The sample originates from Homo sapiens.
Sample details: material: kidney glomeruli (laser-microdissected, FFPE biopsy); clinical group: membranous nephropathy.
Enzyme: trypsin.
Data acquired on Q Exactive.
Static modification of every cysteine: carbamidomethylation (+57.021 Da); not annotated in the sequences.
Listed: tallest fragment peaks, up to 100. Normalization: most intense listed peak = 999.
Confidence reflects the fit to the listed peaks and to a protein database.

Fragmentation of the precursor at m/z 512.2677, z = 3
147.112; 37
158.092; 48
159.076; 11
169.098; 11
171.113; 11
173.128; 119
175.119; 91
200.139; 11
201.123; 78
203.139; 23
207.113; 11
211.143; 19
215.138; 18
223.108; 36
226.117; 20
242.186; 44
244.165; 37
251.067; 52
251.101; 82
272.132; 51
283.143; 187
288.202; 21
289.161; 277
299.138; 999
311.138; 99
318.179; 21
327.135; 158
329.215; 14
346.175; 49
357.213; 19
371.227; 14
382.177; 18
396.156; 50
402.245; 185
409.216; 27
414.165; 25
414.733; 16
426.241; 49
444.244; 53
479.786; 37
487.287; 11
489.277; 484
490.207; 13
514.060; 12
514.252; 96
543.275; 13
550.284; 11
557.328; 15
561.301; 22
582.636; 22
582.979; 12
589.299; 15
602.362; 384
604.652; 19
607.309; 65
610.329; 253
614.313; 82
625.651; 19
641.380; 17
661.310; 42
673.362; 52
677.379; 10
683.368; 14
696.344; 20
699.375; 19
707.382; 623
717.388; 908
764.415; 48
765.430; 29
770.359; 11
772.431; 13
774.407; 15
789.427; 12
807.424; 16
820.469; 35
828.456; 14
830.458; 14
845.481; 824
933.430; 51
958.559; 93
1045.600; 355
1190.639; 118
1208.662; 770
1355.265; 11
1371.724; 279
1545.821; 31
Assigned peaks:
158.09	y1-NH3
171.11	internal IG
173.13	internal SI-CO
175.12	y1
201.12	internal SI
223.11	internal YS-CO
242.19	internal IK
251.10	internal YS
272.13	y3-NH3
289.16	y3
299.14	a2
327.14	b2
329.22	internal SIK
357.21	internal IKD
371.23	internal ISIG
396.16	internal YYS-H2O
402.25	y4
414.17	internal YYS
414.73	y8-NH3++
444.24	internal SIKD
479.79	y9++
489.28	y5
602.36	y6
699.38	y7-H2O
717.39	y7
828.46	y8-NH3
845.48	y8
933.43	b7
958.56	y9
1045.60	y10
1190.64	y11-H2O
1208.66	y11
1371.72	y12
ID: YYYSIKDISIGGR, high, 99%
Elemental formula: C71H107N17O21
Monoisotopic mass: 1533.7827 Da
Precursor error: -1.0 ppm
Explained intensity: 74%
Bonds covered: 11 of 12
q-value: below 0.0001
Protein match: Laminin subunit alpha-5 (LAMA5, O15230)
Position in protein: 287-299
Taxon: Homo sapiens
Precursor neutral mass: 1533.781 Da